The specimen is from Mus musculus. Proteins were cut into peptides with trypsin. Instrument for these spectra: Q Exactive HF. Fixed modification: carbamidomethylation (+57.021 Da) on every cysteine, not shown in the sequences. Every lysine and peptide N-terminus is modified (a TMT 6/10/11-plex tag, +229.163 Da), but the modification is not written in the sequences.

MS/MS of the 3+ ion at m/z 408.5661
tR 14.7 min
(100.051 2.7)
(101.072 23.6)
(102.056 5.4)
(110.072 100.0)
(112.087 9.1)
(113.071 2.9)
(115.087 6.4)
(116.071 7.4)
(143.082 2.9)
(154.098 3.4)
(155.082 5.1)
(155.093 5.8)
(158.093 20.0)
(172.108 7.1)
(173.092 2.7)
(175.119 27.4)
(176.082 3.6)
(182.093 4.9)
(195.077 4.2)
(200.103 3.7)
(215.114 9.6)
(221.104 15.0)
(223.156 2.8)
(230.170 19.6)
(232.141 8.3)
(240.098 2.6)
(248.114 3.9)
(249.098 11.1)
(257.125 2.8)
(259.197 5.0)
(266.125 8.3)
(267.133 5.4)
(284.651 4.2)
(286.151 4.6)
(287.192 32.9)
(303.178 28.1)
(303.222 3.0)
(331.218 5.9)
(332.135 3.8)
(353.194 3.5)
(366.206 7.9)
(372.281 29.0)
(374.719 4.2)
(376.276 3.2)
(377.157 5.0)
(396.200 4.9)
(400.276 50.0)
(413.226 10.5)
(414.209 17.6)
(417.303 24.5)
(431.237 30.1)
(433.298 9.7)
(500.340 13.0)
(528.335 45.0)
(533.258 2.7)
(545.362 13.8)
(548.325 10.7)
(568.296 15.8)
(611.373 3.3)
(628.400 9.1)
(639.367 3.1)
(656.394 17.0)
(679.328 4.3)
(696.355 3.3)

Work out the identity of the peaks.
  175.119 y1
  232.141 y2
  303.178 y3
  431.237 y4
  568.296 y5
  284.651 y5 2+
  696.355 y6
  287.192 b1
  400.276 b2
  528.335 b3
  656.394 b4
  158.093 y1-NH3
  215.114 y2-NH3
  286.151 y3-NH3
  413.226 y4-H2O
  414.209 y4-NH3
  679.328 y6-NH3
  639.367 b4-NH3
  259.197 a1
  372.281 a2
  500.340 a3
  628.400 a4
  172.108 QA-CO internal
  200.103 QA internal
  257.125 QQ internal
  266.125 QH internal
  101.072 imm Q
  110.072 imm H
  112.087 imm R-NH3
  230.170 cleaved tag

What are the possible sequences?
GLQQHQAGR (very strong, 99%)

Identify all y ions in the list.
y1, y2, y3, y4, y5 and y6.

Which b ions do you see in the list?
b1, b2, b3 and b4.

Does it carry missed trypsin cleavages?
None were missed.